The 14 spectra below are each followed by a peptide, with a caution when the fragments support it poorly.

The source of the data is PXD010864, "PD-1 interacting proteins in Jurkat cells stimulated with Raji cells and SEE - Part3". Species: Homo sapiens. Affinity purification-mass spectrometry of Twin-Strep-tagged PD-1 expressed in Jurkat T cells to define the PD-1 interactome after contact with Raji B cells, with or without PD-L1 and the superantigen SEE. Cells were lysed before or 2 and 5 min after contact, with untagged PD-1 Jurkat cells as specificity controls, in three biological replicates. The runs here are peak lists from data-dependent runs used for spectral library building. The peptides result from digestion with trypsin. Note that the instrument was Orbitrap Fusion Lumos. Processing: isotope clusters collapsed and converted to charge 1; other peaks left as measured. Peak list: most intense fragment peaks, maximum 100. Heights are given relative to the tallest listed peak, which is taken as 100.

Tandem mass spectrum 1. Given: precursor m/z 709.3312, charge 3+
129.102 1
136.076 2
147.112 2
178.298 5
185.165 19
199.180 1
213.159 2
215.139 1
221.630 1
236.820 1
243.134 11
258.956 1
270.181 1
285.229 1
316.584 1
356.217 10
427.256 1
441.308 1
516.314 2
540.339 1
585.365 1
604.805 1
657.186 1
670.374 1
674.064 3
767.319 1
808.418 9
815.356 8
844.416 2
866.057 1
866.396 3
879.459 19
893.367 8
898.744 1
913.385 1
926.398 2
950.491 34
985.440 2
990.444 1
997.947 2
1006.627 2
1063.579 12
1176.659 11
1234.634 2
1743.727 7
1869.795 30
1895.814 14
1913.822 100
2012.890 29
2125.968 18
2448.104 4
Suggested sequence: IVGLDQVTGMTETAFGSAYK, carrying a calcium ion in place of two protons (+37.947 Da) at an undetermined site (about even)
Labelled peaks: 129.102 (y1-H2O) | 136.076 (immonium Y) | 147.112 (y1) | 185.165 (a2) | 213.159 (b2) | 270.181 (b3) | 844.416 (y8) | 997.947 (y19-H2O^2) | 1743.727 (y16) | 1895.814 (y18-H2O) | 1913.822 (y18) | 2012.890 (y19) | 2125.968 (parent)

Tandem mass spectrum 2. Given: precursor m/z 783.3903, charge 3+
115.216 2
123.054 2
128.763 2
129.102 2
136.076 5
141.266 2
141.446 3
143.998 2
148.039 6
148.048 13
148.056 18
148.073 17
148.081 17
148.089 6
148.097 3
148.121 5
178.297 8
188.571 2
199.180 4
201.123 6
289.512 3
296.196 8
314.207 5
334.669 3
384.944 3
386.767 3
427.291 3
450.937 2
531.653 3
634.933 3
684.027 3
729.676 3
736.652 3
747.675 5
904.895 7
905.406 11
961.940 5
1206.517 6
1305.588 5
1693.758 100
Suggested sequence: ISLLLDPGSFVESDMFVEH[+57.0215]R (less likely) / ISLLLDPGSFVESDM[+57.0215]FVEHR (less likely)
Labelled peaks (best match): 201.123 (b2) | 296.196 (b3-H2O) | 314.207 (b3) | 427.291 (b4) | 904.895 (y15^2) | 1206.517 (y9) | 1305.588 (y10) | 1693.758 (y14)

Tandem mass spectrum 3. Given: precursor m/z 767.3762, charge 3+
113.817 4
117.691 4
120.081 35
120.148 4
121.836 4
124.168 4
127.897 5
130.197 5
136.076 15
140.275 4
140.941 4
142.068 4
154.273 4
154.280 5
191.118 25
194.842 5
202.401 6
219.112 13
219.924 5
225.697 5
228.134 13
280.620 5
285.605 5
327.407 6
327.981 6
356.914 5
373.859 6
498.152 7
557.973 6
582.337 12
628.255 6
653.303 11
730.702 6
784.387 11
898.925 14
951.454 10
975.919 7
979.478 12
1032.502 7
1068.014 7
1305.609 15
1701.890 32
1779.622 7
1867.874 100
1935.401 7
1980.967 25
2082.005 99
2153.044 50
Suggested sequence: FATLAELVQYYMEHHGQLK with a sodium ion in place of a proton (+21.982 Da); the site is not settled (about even)
Labelled peaks: 120.081 (immonium F) | 136.076 (immonium Y) | 191.118 (a2) | 219.112 (b2) | 228.134 (int. VQ) | 582.337 (y5) | 653.303 (y10^2) | 898.925 (y14^2) | 979.478 (y8) | 1032.502 (y17-H2O^2) | 1068.014 (y18-H2O^2) | 1305.609 (y10) | 1867.874 (y15) | 1980.967 (y16) | 2082.005 (y17) | 2153.044 (y18)

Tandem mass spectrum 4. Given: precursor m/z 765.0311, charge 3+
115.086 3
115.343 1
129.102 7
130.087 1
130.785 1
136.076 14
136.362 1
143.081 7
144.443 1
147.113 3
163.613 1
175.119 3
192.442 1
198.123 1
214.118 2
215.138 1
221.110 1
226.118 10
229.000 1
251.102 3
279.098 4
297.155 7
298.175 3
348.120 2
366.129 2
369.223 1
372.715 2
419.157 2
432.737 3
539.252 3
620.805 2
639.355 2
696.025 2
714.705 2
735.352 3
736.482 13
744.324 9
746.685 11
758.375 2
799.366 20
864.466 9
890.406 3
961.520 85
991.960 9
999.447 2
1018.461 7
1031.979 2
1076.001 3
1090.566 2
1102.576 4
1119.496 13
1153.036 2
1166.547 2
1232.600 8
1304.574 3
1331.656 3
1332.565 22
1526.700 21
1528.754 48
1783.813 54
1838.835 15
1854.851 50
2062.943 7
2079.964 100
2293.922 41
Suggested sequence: AAAPQAWAGPMEEPPQAQAPPR + a sodium ion in place of a proton (+21.982 Da) (site open) (highly likely)
Source protein: Drebrin (DBN1, Q16643)
Labelled peaks: 115.086 (a2) | 143.081 (b2) | 175.119 (y1) | 198.123 (int. PQ-CO) | 214.118 (b3) | 226.118 (int. PQ) | 297.155 (int. APQ) | 369.223 (y3) | 432.737 (y8^2) | 639.355 (y6) | 799.366 (y15^2) | 864.466 (y8) | 961.520 (y9) | 991.960 (y18^2) | 1031.979 (y19-NH3^2) | 1076.001 (y20^2) | 1090.566 (y10) | 1304.574 (a13) | 1332.565 (b13) | 1783.813 (y16) | 1854.851 (y17) | 2062.943 (y19-NH3) | 2079.964 (y19)

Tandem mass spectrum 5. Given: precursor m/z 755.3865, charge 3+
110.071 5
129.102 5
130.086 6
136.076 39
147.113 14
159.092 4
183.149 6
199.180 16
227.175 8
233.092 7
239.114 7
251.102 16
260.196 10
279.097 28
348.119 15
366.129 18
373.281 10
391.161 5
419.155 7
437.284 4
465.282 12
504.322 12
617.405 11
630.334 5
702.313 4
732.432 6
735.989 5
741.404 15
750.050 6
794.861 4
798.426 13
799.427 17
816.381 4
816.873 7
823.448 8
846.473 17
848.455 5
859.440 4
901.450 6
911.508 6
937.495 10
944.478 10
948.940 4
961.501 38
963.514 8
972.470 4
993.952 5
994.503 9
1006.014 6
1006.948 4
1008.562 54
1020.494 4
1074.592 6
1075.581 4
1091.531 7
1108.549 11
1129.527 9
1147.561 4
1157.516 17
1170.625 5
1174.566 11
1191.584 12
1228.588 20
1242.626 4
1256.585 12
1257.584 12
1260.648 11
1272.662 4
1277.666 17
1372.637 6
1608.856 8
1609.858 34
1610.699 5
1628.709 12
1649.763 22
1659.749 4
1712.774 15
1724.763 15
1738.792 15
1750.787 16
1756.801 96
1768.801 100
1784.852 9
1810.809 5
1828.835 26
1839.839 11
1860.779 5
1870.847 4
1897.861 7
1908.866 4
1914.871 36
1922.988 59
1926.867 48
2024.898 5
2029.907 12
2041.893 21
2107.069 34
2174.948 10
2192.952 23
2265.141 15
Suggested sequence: ASPSPTDPVVPAVPIGPPPAGFR and a potassium ion in place of a proton (+37.956 Da), position not fixed by the fragments (about even)
Labelled peaks: 741.404 (y7) | 798.426 (y8) | 911.508 (y9) | 961.501 (y19^2) | 1008.562 (y10) | 1129.527 (a12) | 1157.516 (b12) | 1256.585 (b13) | 1257.584 (b13 M+1)

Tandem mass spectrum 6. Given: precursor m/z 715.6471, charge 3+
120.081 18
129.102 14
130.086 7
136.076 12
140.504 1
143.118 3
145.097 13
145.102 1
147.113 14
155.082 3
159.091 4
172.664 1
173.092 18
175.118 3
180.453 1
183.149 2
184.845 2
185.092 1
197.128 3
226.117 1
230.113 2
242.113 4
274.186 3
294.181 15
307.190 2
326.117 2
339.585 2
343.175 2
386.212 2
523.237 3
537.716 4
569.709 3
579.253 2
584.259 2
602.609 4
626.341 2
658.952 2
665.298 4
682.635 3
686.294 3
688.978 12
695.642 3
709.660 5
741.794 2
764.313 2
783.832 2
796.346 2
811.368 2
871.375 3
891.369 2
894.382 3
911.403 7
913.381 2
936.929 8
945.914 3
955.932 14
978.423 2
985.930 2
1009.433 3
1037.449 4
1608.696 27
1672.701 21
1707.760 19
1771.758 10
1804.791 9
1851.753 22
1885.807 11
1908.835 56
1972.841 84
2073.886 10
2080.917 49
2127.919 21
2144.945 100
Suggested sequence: ATSNVFAM[+15.9949]FDQSQIQEFK with a calcium ion in place of two protons (+37.947 Da); the site is not settled (about even)
Labelled peaks: 120.081 (immonium F) | 129.102 (y1-H2O) | 130.086 (y1-NH3) | 145.097 (a2) | 147.113 (y1) | 155.082 (b2-H2O) | 173.092 (b2) | 242.113 (b3-H2O) | 294.181 (y2) | 523.237 (y8^2) | 1037.449 (y17^2) | 1608.696 (y13-CH4SO) | 1672.701 (y13) | 1707.760 (y14-CH4SO) | 1771.758 (y14) | 1851.753 (b16) | 1885.807 (y15) | 1908.835 (y16-CH4SO) | 1972.841 (y16) | 2073.886 (y17)

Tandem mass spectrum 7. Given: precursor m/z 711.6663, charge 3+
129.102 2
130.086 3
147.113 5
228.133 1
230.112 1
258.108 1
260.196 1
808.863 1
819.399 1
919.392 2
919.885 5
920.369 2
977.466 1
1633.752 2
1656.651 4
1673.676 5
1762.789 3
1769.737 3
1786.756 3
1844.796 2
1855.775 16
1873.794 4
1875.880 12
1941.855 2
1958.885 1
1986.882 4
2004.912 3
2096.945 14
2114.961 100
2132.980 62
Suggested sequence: QEIEC[+57.0215]QNQEYSLLLSIK with a calcium ion in place of two protons (+37.947 Da) (unlocalised) (highly likely)
Source protein: Keratin, type I cytoskeletal 9 (KRT9, P35527)
Labelled peaks: 129.102 (y1-H2O) | 130.086 (y1-NH3) | 147.113 (y1) | 230.112 (a2) | 258.108 (b2) | 260.196 (y2) | 808.863 (y13-NH3^2) | 1633.752 (y13) | 1656.651 (b13-NH3) | 1673.676 (b13) | 1762.789 (y14) | 1769.737 (b14-NH3) | 1786.756 (b14) | 1855.775 (b15-H2O) | 1873.794 (b15) | 1875.880 (y15) | 1958.885 (a16) | 1986.882 (b16) | 2004.912 (y16) | 2132.980 (parent)

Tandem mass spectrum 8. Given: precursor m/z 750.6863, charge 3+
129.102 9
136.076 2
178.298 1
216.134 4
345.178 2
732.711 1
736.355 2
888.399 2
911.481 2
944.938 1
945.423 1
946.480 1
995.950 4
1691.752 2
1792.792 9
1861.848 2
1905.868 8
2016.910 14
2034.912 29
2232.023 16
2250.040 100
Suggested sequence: SKELTTEIDNNIEQISSYK + a calcium ion in place of two protons (+37.947 Da) (site open) (about even)
Labelled peaks: 129.102 (y1-H2O) | 136.076 (immonium Y) | 216.134 (b2) | 345.178 (b3) | 888.399 (y15-NH3^2) | 944.938 (y16-NH3^2) | 1691.752 (y14) | 1792.792 (y15) | 1905.868 (y16) | 2016.910 (y17-H2O) | 2034.912 (y17) | 2250.040 (parent)

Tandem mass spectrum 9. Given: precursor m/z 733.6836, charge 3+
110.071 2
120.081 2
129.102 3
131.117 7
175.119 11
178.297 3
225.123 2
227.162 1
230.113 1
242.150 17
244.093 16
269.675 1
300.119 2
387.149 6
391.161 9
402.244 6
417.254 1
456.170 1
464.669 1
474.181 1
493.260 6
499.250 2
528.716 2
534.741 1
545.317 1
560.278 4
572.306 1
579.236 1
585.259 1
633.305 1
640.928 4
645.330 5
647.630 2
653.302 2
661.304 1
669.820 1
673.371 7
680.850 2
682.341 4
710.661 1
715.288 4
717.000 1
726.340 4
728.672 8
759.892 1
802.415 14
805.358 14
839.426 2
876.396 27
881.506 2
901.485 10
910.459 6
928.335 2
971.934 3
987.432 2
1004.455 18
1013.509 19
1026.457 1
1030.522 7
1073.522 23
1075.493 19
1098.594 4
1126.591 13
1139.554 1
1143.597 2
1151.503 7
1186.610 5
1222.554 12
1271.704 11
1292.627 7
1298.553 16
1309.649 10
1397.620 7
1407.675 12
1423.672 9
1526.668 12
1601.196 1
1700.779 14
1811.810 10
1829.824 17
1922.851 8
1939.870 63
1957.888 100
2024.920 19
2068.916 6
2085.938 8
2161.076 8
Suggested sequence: LQQEFEDKLEVEQQNKR and a calcium ion in place of two protons (+37.947 Da), position not fixed by the fragments (highly likely)
Source protein: Unconventional myosin-XVIIIa (MYO18A, Q92614)
Labelled peaks: 120.081 (immonium F) | 175.119 (y1) | 225.123 (b2-NH3) | 242.150 (b2) | 417.254 (y3) | 499.250 (b4) | 528.716 (b8^2) | 545.317 (y4) | 572.306 (y9^2) | 585.259 (b9^2) | 653.302 (y15^3) | 673.371 (y5) | 802.415 (y6) | 901.485 (y7) | 928.335 (b7) | 1004.455 (b16-NH3^2) | 1013.509 (y8-NH3) | 1030.522 (y8) | 1126.591 (y9-NH3) | 1143.597 (y9) | 1151.503 (b9-H2O) | 1271.704 (y10) | 1298.553 (b10) | 1397.620 (b11) | 1526.668 (b12) | 1700.779 (y13) | 1811.810 (y14-H2O) | 1829.824 (y14) | 1939.870 (y15-H2O) | 1957.888 (y15) | 2024.920 (b16) | 2068.916 (y16-NH3) | 2085.938 (y16)

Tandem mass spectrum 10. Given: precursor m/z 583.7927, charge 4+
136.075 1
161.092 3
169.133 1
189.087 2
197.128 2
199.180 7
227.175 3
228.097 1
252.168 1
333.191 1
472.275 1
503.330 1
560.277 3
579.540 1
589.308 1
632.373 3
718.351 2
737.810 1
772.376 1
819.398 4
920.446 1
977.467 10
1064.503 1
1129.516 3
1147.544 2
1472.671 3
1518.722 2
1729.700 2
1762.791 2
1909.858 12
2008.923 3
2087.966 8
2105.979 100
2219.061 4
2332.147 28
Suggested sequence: ILPVFDEPPNPTNVEESLKR and a calcium ion in place of two protons (+37.947 Da), position not fixed by the fragments (about even)
Labelled peaks: 169.133 (int. PV-CO) | 197.128 (int. PV) | 199.180 (a2) | 227.175 (b2) | 252.168 (y4^2) | 503.330 (y4) | 579.540 (parent-NH3^4) | 632.373 (y5) | 1472.671 (b13) | 1762.791 (y15) | 1909.858 (y16) | 2008.923 (y17) | 2087.966 (y18-H2O) | 2105.979 (y18) | 2219.061 (y19) | 2332.147 (parent)

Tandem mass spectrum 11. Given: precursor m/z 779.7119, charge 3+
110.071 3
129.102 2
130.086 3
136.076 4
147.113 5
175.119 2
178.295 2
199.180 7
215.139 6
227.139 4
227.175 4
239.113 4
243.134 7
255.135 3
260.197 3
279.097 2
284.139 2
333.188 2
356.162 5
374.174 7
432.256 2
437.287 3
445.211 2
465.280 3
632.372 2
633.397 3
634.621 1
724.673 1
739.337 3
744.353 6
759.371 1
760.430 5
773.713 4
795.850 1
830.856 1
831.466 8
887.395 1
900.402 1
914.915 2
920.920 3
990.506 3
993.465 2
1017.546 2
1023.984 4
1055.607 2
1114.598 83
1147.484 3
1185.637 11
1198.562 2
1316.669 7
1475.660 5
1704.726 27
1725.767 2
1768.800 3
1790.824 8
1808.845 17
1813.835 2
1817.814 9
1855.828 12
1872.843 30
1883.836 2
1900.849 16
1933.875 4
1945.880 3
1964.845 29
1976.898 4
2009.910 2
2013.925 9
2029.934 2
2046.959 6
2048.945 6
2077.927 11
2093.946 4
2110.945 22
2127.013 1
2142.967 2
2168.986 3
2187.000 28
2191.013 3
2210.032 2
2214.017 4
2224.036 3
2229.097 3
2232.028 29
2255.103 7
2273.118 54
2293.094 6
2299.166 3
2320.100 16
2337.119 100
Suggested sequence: IITHPNFNGNTLDNDIM[+15.9949]LIK with a calcium ion in place of two protons (+37.947 Da); the site is not settled (highly likely)
Source protein: Trypsin (P00761)
Labelled peaks: 110.071 (immonium H) | 129.102 (y1-H2O) | 130.086 (y1-NH3) | 147.113 (y1) | 199.180 (a2) | 227.175 (b2) | 260.197 (y2) | 437.287 (a4) | 465.280 (b4) | 633.397 (y5) | 773.713 (parent-H2O^3) | 1704.726 (b15) | 1808.845 (y16-CH4SO) | 1817.814 (b16) | 1855.828 (y16-NH3) | 1872.843 (y16) | 1900.849 (b17-CH4SO) | 1964.845 (b17) | 2009.910 (y17) | 2013.925 (b18-CH4SO) | 2046.959 (y18-CH4SO) | 2077.927 (b18) | 2110.945 (y18) | 2127.013 (b19-CH4SO) | 2191.013 (b19) | 2224.036 (y19) | 2337.119 (parent)

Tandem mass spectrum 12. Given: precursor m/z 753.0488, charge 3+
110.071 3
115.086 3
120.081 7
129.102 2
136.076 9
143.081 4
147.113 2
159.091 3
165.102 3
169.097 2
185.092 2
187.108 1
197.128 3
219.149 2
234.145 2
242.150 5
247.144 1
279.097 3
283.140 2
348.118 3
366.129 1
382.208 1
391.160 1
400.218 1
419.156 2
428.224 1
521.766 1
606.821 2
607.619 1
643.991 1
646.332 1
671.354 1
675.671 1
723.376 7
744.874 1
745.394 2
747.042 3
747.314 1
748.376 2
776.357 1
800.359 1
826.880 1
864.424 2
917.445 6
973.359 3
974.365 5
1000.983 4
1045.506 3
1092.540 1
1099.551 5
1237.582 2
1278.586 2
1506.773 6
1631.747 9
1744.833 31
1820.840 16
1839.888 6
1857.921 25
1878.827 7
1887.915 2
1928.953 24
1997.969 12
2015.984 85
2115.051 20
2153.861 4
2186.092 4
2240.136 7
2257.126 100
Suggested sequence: AAVSALLEQHGLQGDVAFGHSK and a sodium ion in place of a proton (+21.982 Da), position not fixed by the fragments (highly likely)
Source protein: Unconventional myosin-Ig (MYO1G, B0I1T2)
Labelled peaks: 110.071 (immonium H) | 115.086 (a2) | 120.081 (immonium F) | 129.102 (y1-H2O) | 143.081 (b2) | 147.113 (y1) | 169.097 (int. VS-H2O) | 187.108 (int. VS) | 234.145 (y2) | 242.150 (b3) | 382.208 (b5-H2O) | 400.218 (b5) | 428.224 (y4) | 521.766 (b10^2) | 606.821 (b12^2) | 646.332 (y6) | 745.394 (y7) | 747.042 (parent-H2O^3) | 917.445 (y9) | 1045.506 (y10) | 1099.551 (b11) | 1631.747 (y15) | 1744.833 (y16) | 1857.921 (y17) | 1928.953 (y18) | 1997.969 (y19-H2O) | 2015.984 (y19) | 2115.051 (y20) | 2186.092 (y21) | 2257.126 (parent)

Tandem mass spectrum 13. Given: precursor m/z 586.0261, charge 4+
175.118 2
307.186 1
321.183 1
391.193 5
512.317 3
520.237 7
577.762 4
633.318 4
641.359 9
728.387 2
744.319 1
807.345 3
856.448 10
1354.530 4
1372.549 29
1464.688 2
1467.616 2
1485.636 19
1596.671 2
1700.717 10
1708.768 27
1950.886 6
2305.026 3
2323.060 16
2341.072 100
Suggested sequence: IRELESQISELQEDLESER, carrying a calcium ion in place of two protons (+37.947 Da) at an undetermined site (highly likely)
Source protein: Myosin-9 (MYH9, P35579)
Labelled peaks: 175.118 (y1) | 321.183 (b5^2) | 391.193 (y3) | 512.317 (b4) | 520.237 (y4) | 633.318 (y5) | 641.359 (b5) | 728.387 (b6) | 807.345 (y13^2) | 856.448 (b7) | 1354.530 (y11-H2O) | 1372.549 (y11) | 1464.688 (b12) | 1467.616 (y12-H2O) | 1485.636 (y12) | 1596.671 (y13-NH3) | 1700.717 (y14) | 1708.768 (b14) | 1950.886 (b16) | 2341.072 (parent)

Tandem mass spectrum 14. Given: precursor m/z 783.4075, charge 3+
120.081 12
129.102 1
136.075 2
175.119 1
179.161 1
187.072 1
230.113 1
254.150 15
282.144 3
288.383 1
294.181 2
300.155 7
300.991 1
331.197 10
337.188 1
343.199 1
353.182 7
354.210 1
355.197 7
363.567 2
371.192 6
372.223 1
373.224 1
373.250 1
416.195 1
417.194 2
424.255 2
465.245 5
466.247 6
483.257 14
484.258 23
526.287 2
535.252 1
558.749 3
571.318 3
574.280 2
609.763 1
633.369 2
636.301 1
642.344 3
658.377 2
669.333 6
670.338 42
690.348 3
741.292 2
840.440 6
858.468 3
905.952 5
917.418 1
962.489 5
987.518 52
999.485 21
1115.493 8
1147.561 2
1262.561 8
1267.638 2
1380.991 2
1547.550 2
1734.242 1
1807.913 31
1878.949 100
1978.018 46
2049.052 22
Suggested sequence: EGLAVAEEALVDH[+57.0215]VAELTATPR (less likely) / EGLAVAEE[+57.0215]ALVDHVAELTATPR (less likely) / EGLAVAE[+57.0215]EALVDHVAELTATPR (less likely) / EGLAVAEEALVD[+57.0215]HVAELTATPR (less likely)
Labelled peaks (best match): 175.119 (y1) | 187.072 (b2) | 282.144 (b3-H2O) | 300.155 (b3) | 343.199 (a4) | 353.182 (b4-H2O) | 371.192 (b4) | 642.344 (a7) | 670.338 (b7) | 858.468 (y8) | 1807.913 (y16) | 1878.949 (y17) | 1978.018 (y18) | 2049.052 (y19)